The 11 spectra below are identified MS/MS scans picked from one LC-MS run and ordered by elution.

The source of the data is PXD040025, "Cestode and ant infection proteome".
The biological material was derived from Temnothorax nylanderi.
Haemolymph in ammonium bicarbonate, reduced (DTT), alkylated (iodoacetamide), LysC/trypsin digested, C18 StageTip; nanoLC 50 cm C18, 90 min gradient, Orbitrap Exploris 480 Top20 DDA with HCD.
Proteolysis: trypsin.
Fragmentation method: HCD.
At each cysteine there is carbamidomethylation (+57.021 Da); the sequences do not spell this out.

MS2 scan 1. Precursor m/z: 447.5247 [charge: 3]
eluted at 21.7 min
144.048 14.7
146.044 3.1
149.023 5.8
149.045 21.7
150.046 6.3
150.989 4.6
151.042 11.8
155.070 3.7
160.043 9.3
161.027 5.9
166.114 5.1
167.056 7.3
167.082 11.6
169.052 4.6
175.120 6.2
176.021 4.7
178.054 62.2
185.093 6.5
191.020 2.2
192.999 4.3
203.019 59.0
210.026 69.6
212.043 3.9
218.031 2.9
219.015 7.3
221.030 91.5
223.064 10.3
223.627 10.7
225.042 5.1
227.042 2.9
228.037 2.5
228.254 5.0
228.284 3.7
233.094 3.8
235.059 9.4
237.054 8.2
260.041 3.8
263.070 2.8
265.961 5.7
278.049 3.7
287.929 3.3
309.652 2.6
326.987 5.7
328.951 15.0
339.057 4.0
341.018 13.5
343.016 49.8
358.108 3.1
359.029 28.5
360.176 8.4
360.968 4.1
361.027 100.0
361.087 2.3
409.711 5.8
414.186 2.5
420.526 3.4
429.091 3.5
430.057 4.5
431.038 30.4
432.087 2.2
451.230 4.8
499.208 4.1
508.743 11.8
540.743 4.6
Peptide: EMDM(ox)VTGDDRR (confidence 0.90)
Fragment assignments: 175.120: y1; 166.114: y2++; 223.627: y3++; 309.652: y5++; 360.176: y6++; 409.711: y7++; 540.743: y9++; 508.743: y9-CH4SO++; 358.108: b3-H2O; 233.094: a2

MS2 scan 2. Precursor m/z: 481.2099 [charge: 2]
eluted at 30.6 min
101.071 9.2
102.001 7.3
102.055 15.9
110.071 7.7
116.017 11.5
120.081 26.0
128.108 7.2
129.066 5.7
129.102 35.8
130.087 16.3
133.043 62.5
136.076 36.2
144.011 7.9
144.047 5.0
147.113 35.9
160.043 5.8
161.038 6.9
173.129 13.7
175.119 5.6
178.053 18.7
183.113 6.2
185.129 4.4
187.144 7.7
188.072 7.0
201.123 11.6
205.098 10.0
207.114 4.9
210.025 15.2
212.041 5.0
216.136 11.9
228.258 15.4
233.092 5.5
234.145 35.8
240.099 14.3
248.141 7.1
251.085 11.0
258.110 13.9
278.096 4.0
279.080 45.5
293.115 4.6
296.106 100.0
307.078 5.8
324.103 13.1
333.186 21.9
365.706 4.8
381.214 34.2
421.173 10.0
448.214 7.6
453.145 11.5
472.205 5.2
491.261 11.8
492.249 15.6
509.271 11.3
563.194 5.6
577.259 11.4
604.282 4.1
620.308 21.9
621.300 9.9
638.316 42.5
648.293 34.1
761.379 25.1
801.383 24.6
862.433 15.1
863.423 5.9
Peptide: CYEQFSK (confidence 0.99)
Fragment assignments: 147.113: y1; 234.145: y2; 381.214: y3; 509.271: y4; 638.316: y5; 801.383: y6; 324.103: b2; 453.145: b3; 129.102: y1-H2O; 130.087: y1-NH3; 216.136: y2-H2O; 491.261: y4-H2O; 492.249: y4-NH3; 620.308: y5-H2O; 563.194: b4-H2O; 133.043: a1; 296.106: a2; 472.205: precursor-H2O++; 240.099: EQ-H2O internal; 258.110: EQ internal; 293.115: YE internal; 421.173: YEQ internal; 101.071: imm(Q); 102.055: imm(E); 120.081: imm(F); 136.076: imm(Y)
Probably co-isolated: VTLAEDGTR (2+), giving 175.119: y1; 201.123: b2; 333.186: y3; 448.214: y4; 577.259: y5; 648.293: y6; 761.379: y7; 862.433: y8

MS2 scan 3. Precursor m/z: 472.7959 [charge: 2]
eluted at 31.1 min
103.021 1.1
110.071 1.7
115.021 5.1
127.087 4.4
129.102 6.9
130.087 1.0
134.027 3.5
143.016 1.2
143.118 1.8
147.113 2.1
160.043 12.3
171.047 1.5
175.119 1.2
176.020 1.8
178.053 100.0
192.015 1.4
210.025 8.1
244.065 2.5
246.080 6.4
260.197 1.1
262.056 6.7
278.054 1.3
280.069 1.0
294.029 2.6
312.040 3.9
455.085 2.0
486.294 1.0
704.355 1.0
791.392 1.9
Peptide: KASVEAVIK (confidence 0.90)
Fragment assignments: 147.113: y1; 260.197: y2; 129.102: y1-H2O; 130.087: y1-NH3

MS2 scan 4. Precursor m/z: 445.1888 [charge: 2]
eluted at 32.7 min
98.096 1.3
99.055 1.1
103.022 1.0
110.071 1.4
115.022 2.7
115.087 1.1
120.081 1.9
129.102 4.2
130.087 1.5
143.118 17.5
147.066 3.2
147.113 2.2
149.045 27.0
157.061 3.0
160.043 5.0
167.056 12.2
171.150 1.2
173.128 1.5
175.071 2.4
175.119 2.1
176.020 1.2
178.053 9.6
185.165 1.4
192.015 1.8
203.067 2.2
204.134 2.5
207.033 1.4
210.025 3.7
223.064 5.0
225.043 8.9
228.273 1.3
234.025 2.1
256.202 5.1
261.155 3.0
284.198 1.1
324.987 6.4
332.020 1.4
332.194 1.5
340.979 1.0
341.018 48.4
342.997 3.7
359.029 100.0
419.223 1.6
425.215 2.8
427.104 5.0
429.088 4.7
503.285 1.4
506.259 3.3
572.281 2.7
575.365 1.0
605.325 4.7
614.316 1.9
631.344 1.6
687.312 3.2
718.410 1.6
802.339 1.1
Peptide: SDDFYSR (confidence 0.90)
Fragment assignments: 175.119: y1; 425.215: y3; 572.281: y4; 687.312: y5; 802.339: y6; 203.067: b2; 175.071: a2; 120.081: imm(F)

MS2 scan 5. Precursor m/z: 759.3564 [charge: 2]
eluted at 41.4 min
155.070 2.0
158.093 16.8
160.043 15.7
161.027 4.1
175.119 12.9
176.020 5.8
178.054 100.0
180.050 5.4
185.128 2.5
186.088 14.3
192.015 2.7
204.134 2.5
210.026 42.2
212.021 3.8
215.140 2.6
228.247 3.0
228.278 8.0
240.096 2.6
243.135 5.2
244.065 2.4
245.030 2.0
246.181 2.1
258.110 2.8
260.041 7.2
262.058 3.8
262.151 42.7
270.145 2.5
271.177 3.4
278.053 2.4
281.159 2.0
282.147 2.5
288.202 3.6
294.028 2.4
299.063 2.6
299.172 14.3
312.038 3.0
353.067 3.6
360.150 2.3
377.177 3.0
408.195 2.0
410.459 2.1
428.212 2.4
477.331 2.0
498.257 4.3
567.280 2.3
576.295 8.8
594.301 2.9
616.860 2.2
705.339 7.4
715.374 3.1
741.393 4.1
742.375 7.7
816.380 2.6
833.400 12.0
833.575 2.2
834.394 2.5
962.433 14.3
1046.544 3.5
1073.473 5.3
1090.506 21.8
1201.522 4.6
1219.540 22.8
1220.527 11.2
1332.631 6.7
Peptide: NALEQEQECQLR (confidence 0.99)
Fragment assignments: 175.119: y1; 288.202: y2; 576.295: y4; 705.339: y5; 833.400: y6; 962.433: y7; 1090.506: y8; 1219.540: y9; 1332.631: y10; 186.088: b2; 299.172: b3; 428.212: b4; 816.380: y6-NH3; 408.195: y6-H2O++; 1073.473: y8-NH3; 1201.522: y9-H2O; 281.159: b3-H2O; 282.147: b3-NH3; 158.093: a2; 271.177: a3

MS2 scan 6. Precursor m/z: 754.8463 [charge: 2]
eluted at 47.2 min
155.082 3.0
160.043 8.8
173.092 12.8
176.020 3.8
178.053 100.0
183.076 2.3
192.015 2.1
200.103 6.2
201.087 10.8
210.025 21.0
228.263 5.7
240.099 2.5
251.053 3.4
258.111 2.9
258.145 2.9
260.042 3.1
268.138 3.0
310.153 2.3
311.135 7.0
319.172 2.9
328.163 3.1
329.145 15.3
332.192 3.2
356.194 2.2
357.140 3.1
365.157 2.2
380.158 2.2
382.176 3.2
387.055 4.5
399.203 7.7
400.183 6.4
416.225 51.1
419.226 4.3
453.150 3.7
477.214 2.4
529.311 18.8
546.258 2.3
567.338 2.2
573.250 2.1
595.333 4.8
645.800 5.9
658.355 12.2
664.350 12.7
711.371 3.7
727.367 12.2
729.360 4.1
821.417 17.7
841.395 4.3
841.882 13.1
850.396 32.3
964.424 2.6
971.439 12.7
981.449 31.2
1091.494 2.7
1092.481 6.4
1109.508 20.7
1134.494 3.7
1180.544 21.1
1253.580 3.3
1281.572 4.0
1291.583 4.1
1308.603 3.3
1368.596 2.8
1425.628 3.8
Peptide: AEQAQCYELPSGR (confidence 0.99)
Fragment assignments: 319.172: y3; 416.225: y4; 529.311: y5; 658.355: y6; 821.417: y7; 981.449: y8; 1109.508: y9; 1180.544: y10; 1308.603: y11; 201.087: b2; 329.145: b3; 400.183: b4; 399.203: y4-NH3; 964.424: y8-NH3; 1091.494: y9-H2O; 1092.481: y9-NH3; 1291.583: y11-NH3; 645.800: y11-H2O++; 183.076: b2-H2O; 311.135: b3-H2O; 382.176: b4-H2O; 173.092: a2; 200.103: QA internal; 240.099: EQ-H2O internal; 258.111: EQ internal; 328.163: QAQ internal

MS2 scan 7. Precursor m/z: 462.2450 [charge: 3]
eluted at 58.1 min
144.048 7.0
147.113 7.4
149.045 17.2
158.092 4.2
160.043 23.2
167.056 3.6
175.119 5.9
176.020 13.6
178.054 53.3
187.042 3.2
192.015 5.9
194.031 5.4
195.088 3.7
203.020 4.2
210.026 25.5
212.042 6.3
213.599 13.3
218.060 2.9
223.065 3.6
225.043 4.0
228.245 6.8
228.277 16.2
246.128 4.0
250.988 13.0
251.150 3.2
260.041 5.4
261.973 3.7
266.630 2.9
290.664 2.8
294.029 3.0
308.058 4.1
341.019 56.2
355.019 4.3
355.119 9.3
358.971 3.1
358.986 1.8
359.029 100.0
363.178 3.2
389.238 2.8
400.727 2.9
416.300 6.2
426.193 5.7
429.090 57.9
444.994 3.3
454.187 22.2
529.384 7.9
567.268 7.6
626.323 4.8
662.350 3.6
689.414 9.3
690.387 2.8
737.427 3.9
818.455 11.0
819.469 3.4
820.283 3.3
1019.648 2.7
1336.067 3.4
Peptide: HGCVIECLLRK (confidence 0.90)
Fragment assignments: 147.113: y1; 416.300: y3; 529.384: y4; 689.414: y5; 818.455: y6; 195.088: b2; 355.119: b3; 454.187: b4; 567.268: b5; 400.727: y6-H2O++; 426.193: a4

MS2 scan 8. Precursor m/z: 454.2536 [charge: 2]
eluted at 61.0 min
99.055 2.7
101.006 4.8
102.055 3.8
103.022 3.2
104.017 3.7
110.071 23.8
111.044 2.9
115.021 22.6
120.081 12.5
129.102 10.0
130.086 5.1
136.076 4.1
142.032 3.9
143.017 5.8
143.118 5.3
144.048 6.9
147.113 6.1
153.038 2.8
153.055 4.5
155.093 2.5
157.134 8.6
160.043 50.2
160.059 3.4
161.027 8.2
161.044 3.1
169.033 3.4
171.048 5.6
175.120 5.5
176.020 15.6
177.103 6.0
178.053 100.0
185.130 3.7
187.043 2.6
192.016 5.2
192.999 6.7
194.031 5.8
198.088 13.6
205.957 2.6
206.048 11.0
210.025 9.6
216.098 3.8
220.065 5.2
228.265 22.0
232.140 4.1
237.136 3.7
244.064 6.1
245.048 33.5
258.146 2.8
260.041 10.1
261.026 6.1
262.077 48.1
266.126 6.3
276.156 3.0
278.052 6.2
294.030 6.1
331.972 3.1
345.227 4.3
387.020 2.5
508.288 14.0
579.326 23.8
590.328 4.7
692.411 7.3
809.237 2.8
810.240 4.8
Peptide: GSALAYLGR (confidence 0.90)
Fragment assignments: 175.120: y1; 232.140: y2; 345.227: y3; 508.288: y4; 579.326: y5; 692.411: y6; 216.098: b3; 198.088: b3-H2O; 136.076: imm(Y)

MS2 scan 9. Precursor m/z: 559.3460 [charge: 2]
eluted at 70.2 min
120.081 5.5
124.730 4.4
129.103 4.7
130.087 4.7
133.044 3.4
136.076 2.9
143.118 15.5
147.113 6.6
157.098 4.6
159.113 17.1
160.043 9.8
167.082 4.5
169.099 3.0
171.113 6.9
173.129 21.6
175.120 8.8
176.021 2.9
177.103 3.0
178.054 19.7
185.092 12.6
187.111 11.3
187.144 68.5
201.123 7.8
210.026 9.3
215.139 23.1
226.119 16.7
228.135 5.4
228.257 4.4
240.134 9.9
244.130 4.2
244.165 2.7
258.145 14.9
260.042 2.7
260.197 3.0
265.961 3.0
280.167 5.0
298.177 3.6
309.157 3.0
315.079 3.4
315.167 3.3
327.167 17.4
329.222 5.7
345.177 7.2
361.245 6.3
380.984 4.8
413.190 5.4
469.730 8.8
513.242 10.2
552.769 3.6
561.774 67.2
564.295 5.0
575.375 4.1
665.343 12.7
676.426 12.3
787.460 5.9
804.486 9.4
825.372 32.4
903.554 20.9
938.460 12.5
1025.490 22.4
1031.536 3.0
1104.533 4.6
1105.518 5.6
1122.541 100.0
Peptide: TIVQTTLTLK (confidence 0.99)
Fragment assignments: 147.113: y1; 260.197: y2; 361.245: y3; 575.375: y5; 676.426: y6; 804.486: y7; 903.554: y8; 215.139: b2; 129.103: y1-H2O; 130.087: y1-NH3; 787.460: y7-NH3; 187.144: a2

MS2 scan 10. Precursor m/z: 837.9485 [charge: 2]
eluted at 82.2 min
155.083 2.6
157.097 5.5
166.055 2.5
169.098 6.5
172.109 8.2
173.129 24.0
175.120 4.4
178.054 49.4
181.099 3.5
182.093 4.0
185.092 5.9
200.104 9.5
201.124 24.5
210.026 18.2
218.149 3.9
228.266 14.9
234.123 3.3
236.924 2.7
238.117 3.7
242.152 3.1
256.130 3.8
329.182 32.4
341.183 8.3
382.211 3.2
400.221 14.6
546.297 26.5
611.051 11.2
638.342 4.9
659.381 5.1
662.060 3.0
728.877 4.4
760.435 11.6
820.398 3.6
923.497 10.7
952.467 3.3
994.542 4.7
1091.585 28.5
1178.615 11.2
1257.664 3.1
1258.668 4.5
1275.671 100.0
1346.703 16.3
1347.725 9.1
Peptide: SLQAPSPAYTLNLGSR (confidence 0.99)
Fragment assignments: 175.120: y1; 546.297: y5; 659.381: y6; 760.435: y7; 923.497: y8; 994.542: y9; 1091.585: y10; 1178.615: y11; 1275.671: y12; 638.342: y12++; 1346.703: y13; 201.124: b2; 329.182: b3; 400.221: b4; 1257.664: y12-H2O; 728.877: y14-H2O++; 382.211: b4-H2O; 173.129: a2; 157.097: PS-CO internal; 169.098: AP internal; 172.109: QA-CO internal; 185.092: PS internal; 200.104: QA internal; 238.117: APS-H2O internal; 242.152: LQ internal; 256.130: APS internal; 1258.668: y12-H2O isotope

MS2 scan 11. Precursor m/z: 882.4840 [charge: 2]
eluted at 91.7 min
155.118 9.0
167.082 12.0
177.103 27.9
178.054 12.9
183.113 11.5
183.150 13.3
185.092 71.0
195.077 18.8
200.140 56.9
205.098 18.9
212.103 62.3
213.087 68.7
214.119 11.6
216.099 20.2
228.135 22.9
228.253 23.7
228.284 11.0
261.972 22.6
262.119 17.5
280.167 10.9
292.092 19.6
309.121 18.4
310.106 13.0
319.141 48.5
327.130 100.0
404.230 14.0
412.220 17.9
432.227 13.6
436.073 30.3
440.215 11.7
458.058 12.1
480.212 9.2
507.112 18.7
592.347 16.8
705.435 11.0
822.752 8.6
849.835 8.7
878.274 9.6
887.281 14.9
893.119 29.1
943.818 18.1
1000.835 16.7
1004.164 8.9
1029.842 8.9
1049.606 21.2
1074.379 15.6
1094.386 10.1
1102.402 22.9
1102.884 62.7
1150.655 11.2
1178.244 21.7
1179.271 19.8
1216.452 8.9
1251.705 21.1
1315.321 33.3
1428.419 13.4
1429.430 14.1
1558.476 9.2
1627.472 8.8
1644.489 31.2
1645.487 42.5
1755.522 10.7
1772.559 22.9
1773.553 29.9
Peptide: SQSPITTGTSVIGIQFK (confidence 0.90)
Fragment assignments: 592.347: y5; 705.435: y6; 1049.606: y10; 1150.655: y11; 1251.705: y12; 216.099: b2; 404.230: y3-H2O